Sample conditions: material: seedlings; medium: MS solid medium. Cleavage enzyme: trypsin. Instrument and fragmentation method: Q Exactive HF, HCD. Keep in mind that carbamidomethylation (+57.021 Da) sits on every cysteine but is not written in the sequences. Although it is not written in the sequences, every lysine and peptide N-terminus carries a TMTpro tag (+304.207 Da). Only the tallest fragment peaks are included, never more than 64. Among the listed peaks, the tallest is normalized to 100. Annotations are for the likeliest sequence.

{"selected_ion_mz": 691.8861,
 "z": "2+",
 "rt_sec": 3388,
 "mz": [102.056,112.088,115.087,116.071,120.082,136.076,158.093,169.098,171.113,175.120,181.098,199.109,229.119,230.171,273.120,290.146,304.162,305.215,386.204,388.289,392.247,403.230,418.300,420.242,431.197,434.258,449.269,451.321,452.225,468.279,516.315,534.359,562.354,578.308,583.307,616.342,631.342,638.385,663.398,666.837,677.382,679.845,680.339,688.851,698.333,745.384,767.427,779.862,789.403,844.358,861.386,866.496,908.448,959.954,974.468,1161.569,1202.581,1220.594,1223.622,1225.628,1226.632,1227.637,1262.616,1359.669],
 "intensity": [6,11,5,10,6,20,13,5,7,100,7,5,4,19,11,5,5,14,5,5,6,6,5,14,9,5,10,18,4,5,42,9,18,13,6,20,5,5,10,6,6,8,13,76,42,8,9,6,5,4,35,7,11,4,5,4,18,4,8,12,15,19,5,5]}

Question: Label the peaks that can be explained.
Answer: 102.056 is immonium E, 112.088 is immonium R-NH3, 136.076 is immonium Y, 158.093 is y1-NH3, 175.120 is y1, 304.162 is y2, 305.215 is tag ion, 386.204 is y3-NH3, 403.230 is y3, 468.279 is b1, 616.342 is y5, 767.427 is b4, 866.496 is b5

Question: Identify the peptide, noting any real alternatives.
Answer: YALDVNVER
ID confidence: confident
Not ruled out: none in contention
Probably co-isolated: DYDPTNRYNDLLDR, 3+, precursor 692.01. Ions: 290.146 is y2, 516.315 is y4, 583.307 is b2, 631.342 is y5, 698.333 is b3, 745.384 is y6, 908.448 is y7